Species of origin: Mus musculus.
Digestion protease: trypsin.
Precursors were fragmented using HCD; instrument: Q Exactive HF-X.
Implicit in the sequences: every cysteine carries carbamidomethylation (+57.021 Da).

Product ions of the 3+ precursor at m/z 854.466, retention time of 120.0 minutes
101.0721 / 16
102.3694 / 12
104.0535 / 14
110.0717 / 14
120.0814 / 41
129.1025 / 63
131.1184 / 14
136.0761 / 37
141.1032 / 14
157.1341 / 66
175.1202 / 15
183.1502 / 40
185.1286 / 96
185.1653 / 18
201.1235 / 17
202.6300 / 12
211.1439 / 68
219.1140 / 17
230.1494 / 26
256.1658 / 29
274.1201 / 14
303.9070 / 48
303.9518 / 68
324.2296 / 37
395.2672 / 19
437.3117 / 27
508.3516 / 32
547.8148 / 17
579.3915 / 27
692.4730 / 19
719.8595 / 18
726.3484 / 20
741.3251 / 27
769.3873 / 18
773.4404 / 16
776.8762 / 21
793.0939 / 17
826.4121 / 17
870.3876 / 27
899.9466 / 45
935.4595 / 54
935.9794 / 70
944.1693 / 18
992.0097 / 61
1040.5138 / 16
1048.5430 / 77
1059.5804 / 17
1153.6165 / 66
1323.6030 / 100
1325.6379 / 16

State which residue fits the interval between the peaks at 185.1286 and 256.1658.
Gap 71.0372: alanine (A), residue mass 71.0371.

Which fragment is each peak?
y1 +R 175.12 | y6 741.33 | y7 +E 870.39 | y12 1323.60 | y13(2+) +K 726.35 | y14(2+) +T 776.88 | y15(2+) +V 826.41 | y16(2+) +F 899.95 | y17(2+) +A 935.46 | y18(2+) +L 992.01 | y19(2+) +L 1048.54 | y21(2+) +PL 1153.62 | y22(3+) +A 793.09 | b2 +AL 185.13 | b3 +A 256.17 | b6 +PLL 579.39 | b7 +L 692.47 | a2 157.13 | int. PL-CO 183.15 | int. VT 201.12 | int. PL 211.14 | int. AF 219.11 | int. TK 230.15 | int. PLL 324.23 | int. LAPL 395.27 | int. PLLL 437.31 | int. PLLLA 508.35 | Imm-F 120.08

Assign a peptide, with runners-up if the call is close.
  ALAPLLLAFVTKPN(deam)GALETCSFAR (highly likely, 90%)